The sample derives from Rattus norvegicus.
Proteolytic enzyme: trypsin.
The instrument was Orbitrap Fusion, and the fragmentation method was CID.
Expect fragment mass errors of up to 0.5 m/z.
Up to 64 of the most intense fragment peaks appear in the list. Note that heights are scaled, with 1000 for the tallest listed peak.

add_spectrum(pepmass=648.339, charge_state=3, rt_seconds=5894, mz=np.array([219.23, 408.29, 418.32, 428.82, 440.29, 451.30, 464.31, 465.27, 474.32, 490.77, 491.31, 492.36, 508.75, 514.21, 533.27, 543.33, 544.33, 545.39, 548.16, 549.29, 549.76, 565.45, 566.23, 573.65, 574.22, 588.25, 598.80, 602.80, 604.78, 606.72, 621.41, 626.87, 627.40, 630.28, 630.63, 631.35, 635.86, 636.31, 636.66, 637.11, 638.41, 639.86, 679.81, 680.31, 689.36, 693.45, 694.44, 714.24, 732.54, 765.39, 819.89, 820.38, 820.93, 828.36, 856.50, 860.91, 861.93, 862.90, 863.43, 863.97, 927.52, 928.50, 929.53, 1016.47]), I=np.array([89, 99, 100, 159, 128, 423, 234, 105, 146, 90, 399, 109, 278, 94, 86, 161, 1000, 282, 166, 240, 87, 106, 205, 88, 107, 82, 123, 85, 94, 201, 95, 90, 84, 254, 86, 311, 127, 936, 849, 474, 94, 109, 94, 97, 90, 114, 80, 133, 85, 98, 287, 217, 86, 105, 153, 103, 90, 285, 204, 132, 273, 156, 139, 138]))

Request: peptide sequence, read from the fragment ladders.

The neutral mass of the precursor (m/z 648.339, 3+) is 1941.995 Da.

In the y series, reading runs from the C-terminus and begins at water plus a proton (19.018):
y1 451.30: +432.28 = K(+304.21)
y2 566.23: +114.93 = D
y4 828.36: +262.13 = possibly D + F, or D + M(+15.99), or M + M, or V + Y (order not shown)
y6 1016.47: +188.11 = possibly G + M, or S + T (order not shown)
Gap between the last y ion and the whole peptide (MH+): 926.53 = an unresolved gap

b ladder, read from the N-terminal end, beginning with a proton (1.007):
b1 418.32: +417.31 = L/I with the terminal +304.21
b2 565.45: +147.13 = F
b3 693.45: +128.00 = Q
b4 856.50: +163.05 = Y
b5 927.52: +71.02 = A

From these steps alone: (itraq8)-LFQYA[gap 188.11][gap 262.13]DK(itraq8). L is written for L/I.

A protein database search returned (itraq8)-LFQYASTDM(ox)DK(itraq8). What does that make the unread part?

ST weighs 188.080, for the gap of 188.11.
DM(ox) weighs 262.062, for the gap of 262.13.
Total: 1941.997 Da calculated, 1941.995 Da from the precursor.

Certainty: almost certain
Peak annotations: {"b1": 418.32, "y1": 451.30, "b5^2+": 464.31, "y6^2+": 508.75, "y7^2+": 544.33, "y2-NH3 or b7-H2O^2+": 549.29, "b2": 565.45, "y2": 566.23, "b9^2+": 689.36, "b3": 693.45, "y4": 828.36, "b4": 856.50, "b5": 927.52, "b5 isotope": 928.50, "y6": 1016.47}